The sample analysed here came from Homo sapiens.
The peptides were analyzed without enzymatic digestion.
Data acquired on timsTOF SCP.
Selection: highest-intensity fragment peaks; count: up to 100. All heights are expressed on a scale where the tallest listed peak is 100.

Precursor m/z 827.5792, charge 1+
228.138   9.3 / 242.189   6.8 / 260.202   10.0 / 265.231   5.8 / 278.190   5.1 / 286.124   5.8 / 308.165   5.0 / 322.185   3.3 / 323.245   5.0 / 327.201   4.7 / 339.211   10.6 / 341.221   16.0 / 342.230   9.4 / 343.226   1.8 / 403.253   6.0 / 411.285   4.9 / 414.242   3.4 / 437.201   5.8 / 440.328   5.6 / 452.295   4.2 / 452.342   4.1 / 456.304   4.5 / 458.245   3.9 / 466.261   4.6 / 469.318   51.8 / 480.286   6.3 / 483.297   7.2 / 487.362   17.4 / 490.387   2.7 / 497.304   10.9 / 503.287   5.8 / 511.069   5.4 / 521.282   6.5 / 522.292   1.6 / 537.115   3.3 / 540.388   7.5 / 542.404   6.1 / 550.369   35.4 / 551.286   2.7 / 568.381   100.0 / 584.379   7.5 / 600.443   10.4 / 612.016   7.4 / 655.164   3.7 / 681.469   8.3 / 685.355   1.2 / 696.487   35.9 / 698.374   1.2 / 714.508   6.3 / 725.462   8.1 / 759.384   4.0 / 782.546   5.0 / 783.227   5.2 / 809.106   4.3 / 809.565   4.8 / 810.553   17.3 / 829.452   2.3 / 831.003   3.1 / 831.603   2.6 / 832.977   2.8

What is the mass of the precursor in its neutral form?
826.572 Da; that is (m/z − 1.00728) times 1.

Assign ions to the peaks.
b5+ (568.381), b4+ (469.318), b6+ (696.487), b5-H2O+ (550.369), y4+ (487.362), prec-NH3+ (810.553), b3+ (341.221), y5+ (600.443), y2+ (260.202), b2+ (228.138), a5+ (540.388), y2-H2O+ (242.189), y6+ (714.508), prec-H2O+ (809.565), b4-NH3+ (452.295)

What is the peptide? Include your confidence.
1. LNIKVKL | 0.85